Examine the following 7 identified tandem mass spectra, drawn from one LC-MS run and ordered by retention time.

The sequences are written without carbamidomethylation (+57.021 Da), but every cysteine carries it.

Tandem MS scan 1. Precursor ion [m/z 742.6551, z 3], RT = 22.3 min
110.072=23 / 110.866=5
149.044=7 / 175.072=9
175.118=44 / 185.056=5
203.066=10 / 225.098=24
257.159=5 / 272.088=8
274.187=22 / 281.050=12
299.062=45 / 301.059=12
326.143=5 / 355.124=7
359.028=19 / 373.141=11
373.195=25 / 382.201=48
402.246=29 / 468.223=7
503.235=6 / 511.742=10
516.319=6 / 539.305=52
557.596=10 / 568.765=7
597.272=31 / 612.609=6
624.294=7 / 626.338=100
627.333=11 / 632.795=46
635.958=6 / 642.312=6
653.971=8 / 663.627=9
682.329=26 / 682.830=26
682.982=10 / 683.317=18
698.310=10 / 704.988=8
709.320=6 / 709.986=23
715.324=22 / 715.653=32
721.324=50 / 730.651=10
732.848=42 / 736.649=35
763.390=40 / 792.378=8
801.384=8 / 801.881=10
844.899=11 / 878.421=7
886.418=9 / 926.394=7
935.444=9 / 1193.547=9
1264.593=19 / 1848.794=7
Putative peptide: DSSTM(ox)SHTVAGGGSGDHSHQVR, probability 0.99
Modified residues: oxidation on M5
Chemical formula: C86H136N32O36S
Mass error: -3.6 ppm
Cleavages seen: 17 of 21
Protein's organism: Homo sapiens
Peak labels:
y5	626.338
y4	539.305
prec-64(3+)	721.324
y6(2+)	382.201
y13(2+)	632.795
y1	175.118
y15(2+)	732.848
y6	763.390
prec-18(3+)	736.649
y12(2+)	597.272
y3	402.246
y14(2+) isotope	682.830
y14(2+)	682.329
y6-18(2+)	373.195
internal-SH	225.098
immonium H	110.072
y2	274.187
y13	1264.593
b4-18	373.141
y17(2+)	844.899
y9(2+)	511.742
b2	203.066
y16(2+) isotope	801.881
a2	175.072
y12	1193.547
y8	935.444
y16-18(2+)	792.378
b3-18	272.088
y16(2+)	801.384
y7	878.421
y11(2+)	568.765
y8(2+)	468.223
y9-17(2+)	503.235
y2-17	257.159
b2-18	185.056
internal-SHT	326.143

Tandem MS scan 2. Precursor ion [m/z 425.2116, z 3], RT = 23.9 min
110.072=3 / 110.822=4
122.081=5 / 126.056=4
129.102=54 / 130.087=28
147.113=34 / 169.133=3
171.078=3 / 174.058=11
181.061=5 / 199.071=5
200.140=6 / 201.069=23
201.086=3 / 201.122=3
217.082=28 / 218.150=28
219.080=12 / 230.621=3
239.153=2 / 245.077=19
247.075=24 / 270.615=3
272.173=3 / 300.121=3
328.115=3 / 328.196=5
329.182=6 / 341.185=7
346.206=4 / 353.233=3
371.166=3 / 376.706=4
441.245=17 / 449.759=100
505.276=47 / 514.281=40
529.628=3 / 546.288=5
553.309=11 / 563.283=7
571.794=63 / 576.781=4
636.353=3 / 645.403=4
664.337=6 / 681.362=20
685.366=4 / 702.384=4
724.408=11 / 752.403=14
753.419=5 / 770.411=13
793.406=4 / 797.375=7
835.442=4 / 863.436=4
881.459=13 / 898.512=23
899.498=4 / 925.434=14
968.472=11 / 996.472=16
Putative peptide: MDEPVRAEQAK, probability 0.99
Modified residues: none
Chemical formula: C52H88N16O19S
Mass error: -0.2 ppm
Cleavages seen: 8 of 10
Protein's organism: Homo sapiens
Peak labels:
y8(2+)	449.759
y10(2+)	571.794
y1-18	129.102
y9-18(2+)	505.276
y9(2+)	514.281
y1	147.113
internal-DE-28	217.082
y2	218.150
y1-17	130.087
b2	247.075
y8	898.512
internal-DE	245.077
y8-17(2+)	441.245
a2	219.080
internal-PVRAE	553.309
y10-17(2+)	563.283
y3-17	329.182
y2-18	200.140
y5	546.288
y3-18	328.196
y6	702.384
y3	346.206
y6-17	685.366
internal-AE	201.086
y2-17	201.122

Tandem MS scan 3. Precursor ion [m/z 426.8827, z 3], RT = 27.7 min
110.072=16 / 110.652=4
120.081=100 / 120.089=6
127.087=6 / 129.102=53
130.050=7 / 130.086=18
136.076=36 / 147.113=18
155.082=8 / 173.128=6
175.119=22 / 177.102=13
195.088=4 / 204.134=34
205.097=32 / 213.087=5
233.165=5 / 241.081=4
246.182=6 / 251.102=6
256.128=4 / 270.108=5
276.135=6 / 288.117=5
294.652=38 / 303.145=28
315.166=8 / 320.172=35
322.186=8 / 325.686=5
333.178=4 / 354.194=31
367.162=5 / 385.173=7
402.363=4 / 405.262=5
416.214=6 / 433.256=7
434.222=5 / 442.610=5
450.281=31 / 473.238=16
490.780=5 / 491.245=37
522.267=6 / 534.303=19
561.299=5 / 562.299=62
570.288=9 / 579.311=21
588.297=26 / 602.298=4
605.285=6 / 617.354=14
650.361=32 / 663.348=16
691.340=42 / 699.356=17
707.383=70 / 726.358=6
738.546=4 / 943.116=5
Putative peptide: YRLEEPGTEGK, probability 0.99
Modified residues: none
Chemical formula: C55H87N15O20
Mass error: +0.9 ppm
Cleavages seen: 9 of 10
Protein's organism: Homo sapiens
Peak labels:
b4	562.299
y1-18	129.102
b5	691.340
y6(2+)	294.652
y5	491.245
immonium Y	136.076
b2	320.172
y2	204.134
b2-17	303.145
y6	588.297
a4	534.303
y1	147.113
y1-17	130.086
a5	663.348
y5-18	473.238
y6-18	570.288
y3-18	315.166
internal-PG	155.082
internal-EPGT	385.173
b3	433.256
y4-18	416.214
internal-PG-28	127.087
y4	434.222
internal-GTE	288.117
internal-GTE-18	270.108
a3	405.262
y3	333.178
internal-PGT	256.128

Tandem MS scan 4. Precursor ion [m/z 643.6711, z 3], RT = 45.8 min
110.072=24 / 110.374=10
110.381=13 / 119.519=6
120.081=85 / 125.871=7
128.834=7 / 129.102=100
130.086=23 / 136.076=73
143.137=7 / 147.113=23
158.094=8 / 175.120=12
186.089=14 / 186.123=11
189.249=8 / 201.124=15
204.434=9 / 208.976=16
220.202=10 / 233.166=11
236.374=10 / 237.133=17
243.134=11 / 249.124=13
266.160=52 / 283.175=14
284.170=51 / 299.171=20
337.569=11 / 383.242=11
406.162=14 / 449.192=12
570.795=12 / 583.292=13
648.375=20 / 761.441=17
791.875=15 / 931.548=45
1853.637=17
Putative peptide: PGKFEEFYGLLQHVHK, probability 0.90
Modified residues: none
Chemical formula: C92H133N23O23
Mass error: -1.6 ppm
Cleavages seen: 6 of 15
Protein's organism: Homo sapiens
Peak labels:
y1-18	129.102
immonium F	120.081
immonium Y	136.076
y2-18	266.160
y2	284.170
y8	931.548
immonium H	110.072
y1-17	130.086
y1	147.113
internal-HV	237.133
y6	761.441
b3	283.175
internal-FEE	406.162
internal-GK	186.123
y3	383.242

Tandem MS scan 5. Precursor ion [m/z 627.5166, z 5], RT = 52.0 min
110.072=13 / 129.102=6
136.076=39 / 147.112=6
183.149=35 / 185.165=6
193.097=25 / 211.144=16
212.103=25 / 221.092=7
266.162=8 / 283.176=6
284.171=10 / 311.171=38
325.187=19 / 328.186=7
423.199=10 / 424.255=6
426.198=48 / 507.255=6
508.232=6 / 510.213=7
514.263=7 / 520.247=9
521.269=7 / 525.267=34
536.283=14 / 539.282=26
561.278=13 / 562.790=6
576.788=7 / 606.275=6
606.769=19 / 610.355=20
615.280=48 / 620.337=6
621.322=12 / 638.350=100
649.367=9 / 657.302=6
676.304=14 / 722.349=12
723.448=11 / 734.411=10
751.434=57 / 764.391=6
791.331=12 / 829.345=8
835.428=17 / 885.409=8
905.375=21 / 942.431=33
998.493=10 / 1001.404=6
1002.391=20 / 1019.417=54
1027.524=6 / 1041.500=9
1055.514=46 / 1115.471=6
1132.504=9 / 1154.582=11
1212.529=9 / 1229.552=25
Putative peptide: IPNVDVLVGYADIHGDLLPINNDDNYHK, probability 0.99
Modified residues: none
Chemical formula: C140H213N37O45
Mass error: -1.6 ppm
Cleavages seen: 15 of 27
Protein's organism: Homo sapiens
Peak labels:
b6	638.350
b7	751.434
y8	1019.417
y10(2+)	615.280
internal-PNVD	426.198
immonium Y	136.076
internal-PNV	311.171
a2	183.149
internal-PNVDV	525.267
b5	539.282
internal-GY-28	193.097
y10	1229.552
internal-PN	212.103
y7	905.375
y8-17	1002.391
a6	610.355
y10-17(2+)	606.769
b3	325.187
b2	211.144
y5	676.304
y4	561.278
immonium H	110.072
b6-17	621.322
y6	791.331
y2	284.171
internal-DIHG	423.199
b7-17	734.411
y10-17	1212.529
y9	1132.504
y2-18	266.162
b5-18	521.269
y8(2+)	510.213
internal-DVL	328.186
internal-GY	221.092
b6-18	620.337
y8-18	1001.404
y10-18(2+)	606.275
b4	424.255
y1-18	129.102
y9-17	1115.471
y1	147.112

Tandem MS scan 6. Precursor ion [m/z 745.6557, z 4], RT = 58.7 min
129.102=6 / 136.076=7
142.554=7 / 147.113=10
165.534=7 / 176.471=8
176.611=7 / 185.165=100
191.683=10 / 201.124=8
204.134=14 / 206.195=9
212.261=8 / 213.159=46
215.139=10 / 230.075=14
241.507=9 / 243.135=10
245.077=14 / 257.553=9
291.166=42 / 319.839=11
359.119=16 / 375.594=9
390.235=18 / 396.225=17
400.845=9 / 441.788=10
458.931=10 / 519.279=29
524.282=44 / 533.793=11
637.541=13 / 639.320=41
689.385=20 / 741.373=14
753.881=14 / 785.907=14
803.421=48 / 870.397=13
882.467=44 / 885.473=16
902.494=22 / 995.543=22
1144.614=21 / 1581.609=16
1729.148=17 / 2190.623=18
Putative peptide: LVPGGLAQSTGLLAVNDEVLEVNGIEVSGK isolated at M+1, probability 0.85; or another sequence or form, probability 0.15
Modified residues: none
Chemical formula: C130H220N34O45
Cleavages seen: 10 of 29
Protein's organism: Homo sapiens
Peak labels:
a2	185.165
y8	803.421
b2	213.159
internal-PGGLAQ	524.282
y3	291.166
y5	519.279
y9	902.494
y11	1144.614
y7	689.385
y4	390.235
internal-PGGLA	396.225
y9-17	885.473
internal-NDE	359.119
internal-ND	230.075
y2	204.134
internal-DE	245.077
y1	147.113
internal-LE	243.135
internal-LE-28	215.139
y1-18	129.102

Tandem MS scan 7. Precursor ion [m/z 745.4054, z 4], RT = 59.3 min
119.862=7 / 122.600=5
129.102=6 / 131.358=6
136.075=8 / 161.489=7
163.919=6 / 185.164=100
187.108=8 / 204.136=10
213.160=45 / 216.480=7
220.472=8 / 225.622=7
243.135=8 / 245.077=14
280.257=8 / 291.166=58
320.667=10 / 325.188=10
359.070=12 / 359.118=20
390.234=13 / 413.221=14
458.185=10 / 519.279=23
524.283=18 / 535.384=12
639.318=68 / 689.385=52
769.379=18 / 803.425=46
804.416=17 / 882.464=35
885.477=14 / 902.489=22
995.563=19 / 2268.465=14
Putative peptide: LVPGGLAQSTGLLAVNDEVLEVNGIEVSGK, probability 0.90
Modified residues: none
Chemical formula: C130H220N34O45
Mass error: -1.6 ppm
Cleavages seen: 8 of 29
Protein's organism: Homo sapiens
Peak labels:
a2	185.164
y3	291.166
y7	689.385
y8	803.425
b2	213.160
y5	519.279
y9	902.489
internal-NDE	359.118
internal-PGGLAQ	524.283
internal-DE	245.077
y9-17	885.477
y4	390.234
y2	204.136
internal-PGGL	325.188
internal-VNDE	458.185
y2-17	187.108
internal-LE	243.135
y1-18	129.102

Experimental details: The sample was prepared from Homo sapiens. Cleaved with trypsin. Frag. method: HCD.